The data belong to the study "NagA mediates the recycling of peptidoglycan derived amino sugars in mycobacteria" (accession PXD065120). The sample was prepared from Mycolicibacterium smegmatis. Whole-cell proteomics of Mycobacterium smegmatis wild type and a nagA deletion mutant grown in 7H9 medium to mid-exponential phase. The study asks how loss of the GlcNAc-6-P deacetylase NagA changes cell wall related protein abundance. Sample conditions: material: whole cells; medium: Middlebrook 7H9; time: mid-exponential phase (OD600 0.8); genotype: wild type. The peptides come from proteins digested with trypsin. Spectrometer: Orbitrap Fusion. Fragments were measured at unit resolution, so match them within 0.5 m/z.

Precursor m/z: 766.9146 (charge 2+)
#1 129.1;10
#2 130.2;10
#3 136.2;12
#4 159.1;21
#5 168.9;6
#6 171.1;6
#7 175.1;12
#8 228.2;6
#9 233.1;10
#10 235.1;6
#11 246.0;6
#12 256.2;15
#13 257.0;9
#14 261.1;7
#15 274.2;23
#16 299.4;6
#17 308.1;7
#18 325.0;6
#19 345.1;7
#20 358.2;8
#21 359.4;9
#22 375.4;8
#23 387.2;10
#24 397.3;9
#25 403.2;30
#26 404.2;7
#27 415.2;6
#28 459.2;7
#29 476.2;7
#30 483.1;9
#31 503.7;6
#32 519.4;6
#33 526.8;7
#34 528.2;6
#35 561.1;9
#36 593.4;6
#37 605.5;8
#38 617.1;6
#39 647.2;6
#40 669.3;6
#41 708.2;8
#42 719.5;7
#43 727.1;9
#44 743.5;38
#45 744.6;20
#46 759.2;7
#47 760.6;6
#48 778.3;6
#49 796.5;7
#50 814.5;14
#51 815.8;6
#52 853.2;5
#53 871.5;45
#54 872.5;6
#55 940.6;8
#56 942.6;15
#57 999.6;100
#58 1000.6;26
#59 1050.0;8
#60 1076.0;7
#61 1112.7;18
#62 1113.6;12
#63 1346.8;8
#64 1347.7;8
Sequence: WSFIGAGAPSALTVR
Estimated confidence: almost certain, 99%
Modified residues: none; Monoisotopic mass: 1531.8147 Da; Error: -0.0 ppm; Intensity explained: 56%; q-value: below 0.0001; Source protein: Anthranilate synthase component 1 (trpE, A0QX93)
Fragment assignments:
#1 129.1;10 (unknown)
#2 130.2;10 (unknown)
#3 136.2;12 (unknown)
#4 159.1;21 (unknown)
#5 168.9;6 (unknown)
#6 171.1;6 (unknown)
#7 175.1;12 (y1)
#8 228.2;6 (unknown)
#9 233.1;10 (unknown)
#10 235.1;6 (unknown)
#11 246.0;6 (unknown)
#12 256.2;15 (y2-H2O or b2-H2O)
#13 257.0;9 (unknown)
#14 261.1;7 (unknown)
#15 274.2;23 (b2 or y2)
#16 299.4;6 (unknown)
#17 308.1;7 (unknown)
#18 325.0;6 (unknown)
#19 345.1;7 (unknown)
#20 358.2;8 (y3-NH3)
#21 359.4;9 (unknown)
#22 375.4;8 (y3)
#23 387.2;10 (unknown)
#24 397.3;9 (unknown)
#25 403.2;30 (b3-H2O)
#26 404.2;7 (unknown)
#27 415.2;6 (unknown)
#28 459.2;7 (unknown)
#29 476.2;7 (unknown)
#30 483.1;9 (unknown)
#31 503.7;6 (unknown)
#32 519.4;6 (unknown)
#33 526.8;7 (unknown)
#34 528.2;6 (unknown)
#35 561.1;9 (unknown)
#36 593.4;6 (unknown)
#37 605.5;8 (unknown)
#38 617.1;6 (unknown)
#39 647.2;6 (unknown)
#40 669.3;6 (unknown)
#41 708.2;8 (unknown)
#42 719.5;7 (b7)
#43 727.1;9 (unknown)
#44 743.5;38 (y7)
#45 744.6;20 (y7 isotope)
#46 759.2;7 (unknown)
#47 760.6;6 (unknown)
#48 778.3;6 (unknown)
#49 796.5;7 (y8-H2O)
#50 814.5;14 (y8)
#51 815.8;6 (unknown)
#52 853.2;5 (unknown)
#53 871.5;45 (y9)
#54 872.5;6 (y9 isotope)
#55 940.6;8 (unknown)
#56 942.6;15 (y10)
#57 999.6;100 (y11)
#58 1000.6;26 (y11 isotope)
#59 1050.0;8 (unknown)
#60 1076.0;7 (unknown)
#61 1112.7;18 (y12)
#62 1113.6;12 (y12 isotope)
#63 1346.8;8 (y14)
#64 1347.7;8 (y14 isotope)